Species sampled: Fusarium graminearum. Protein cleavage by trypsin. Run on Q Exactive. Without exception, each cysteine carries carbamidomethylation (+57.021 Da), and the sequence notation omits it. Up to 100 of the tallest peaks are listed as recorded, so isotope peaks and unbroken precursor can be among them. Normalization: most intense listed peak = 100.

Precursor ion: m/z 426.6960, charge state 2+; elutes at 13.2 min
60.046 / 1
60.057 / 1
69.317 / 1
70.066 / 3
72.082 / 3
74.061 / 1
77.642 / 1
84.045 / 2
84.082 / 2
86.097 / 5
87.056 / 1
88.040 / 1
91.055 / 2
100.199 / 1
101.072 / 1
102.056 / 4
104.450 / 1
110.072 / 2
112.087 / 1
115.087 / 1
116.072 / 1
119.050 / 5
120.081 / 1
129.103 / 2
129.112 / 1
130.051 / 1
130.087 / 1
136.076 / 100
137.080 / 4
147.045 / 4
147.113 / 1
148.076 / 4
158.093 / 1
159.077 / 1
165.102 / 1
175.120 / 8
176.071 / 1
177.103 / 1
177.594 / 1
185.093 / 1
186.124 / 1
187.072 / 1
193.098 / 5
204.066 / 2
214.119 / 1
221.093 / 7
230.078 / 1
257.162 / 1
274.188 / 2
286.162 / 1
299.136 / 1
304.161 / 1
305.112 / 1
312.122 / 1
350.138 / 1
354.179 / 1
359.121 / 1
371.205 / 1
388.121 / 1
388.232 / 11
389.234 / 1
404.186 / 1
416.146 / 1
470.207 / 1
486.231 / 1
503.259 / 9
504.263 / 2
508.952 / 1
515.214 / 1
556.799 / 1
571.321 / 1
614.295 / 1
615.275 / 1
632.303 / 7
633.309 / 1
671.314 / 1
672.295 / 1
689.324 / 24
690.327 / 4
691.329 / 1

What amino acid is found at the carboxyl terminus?
Arginine, symbol R.

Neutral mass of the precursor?
851.377 Da = 2 × (m/z − 1.00728).

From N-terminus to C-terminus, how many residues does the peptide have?
7 residues long.

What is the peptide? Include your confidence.
YGEDNVR (prob. 99%)

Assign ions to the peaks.
- 136.076: imm. Y
- 689.324: y6
- 388.232: y3
- 503.259: y4
- 175.120: y1
- 632.303: y5
- 221.093: b2
- 193.098: a2
- 102.056: imm. E
- 137.080: imm. Y+i
- 690.327: y6+i
- 72.082: imm. V
- 84.045: imm. E-H2O
- 274.188: y2
- 504.263: y4+i
- 614.295: y5-H2O
- 159.077: int GE-CO
- 187.072: int GE
- 671.314: y6-H2O
- 257.162: y2-NH3
- 158.093: y1-NH3
- 371.205: y3-NH3
- 672.295: y6-NH3
- 230.078: int DN
- 633.309: y5+i
- 88.040: imm. D
- 486.231: y4-NH3
- 350.138: b3
- 112.087: imm. R-NH3
- 186.124: int NV-CO
- 691.329: y6+2i
- 615.275: y5-NH3
- 214.119: int NV
- 389.234: y3+i
- 359.121: int EDN
- 87.056: imm. N
- 416.146: int GEDN
- 129.112: imm. R

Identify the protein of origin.
4-dimethylallyltryptophan N-methyltransferase (FUG_LOCUS684, A0A4E9DI29, Gibberella zeae), residues 306 to 312.

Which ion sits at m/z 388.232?
What appears at m/z 388.232 is y3, namely the last 3 residues (NVR), charge 1+.

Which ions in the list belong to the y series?
y1, y2, y3, y4, y5 and y6.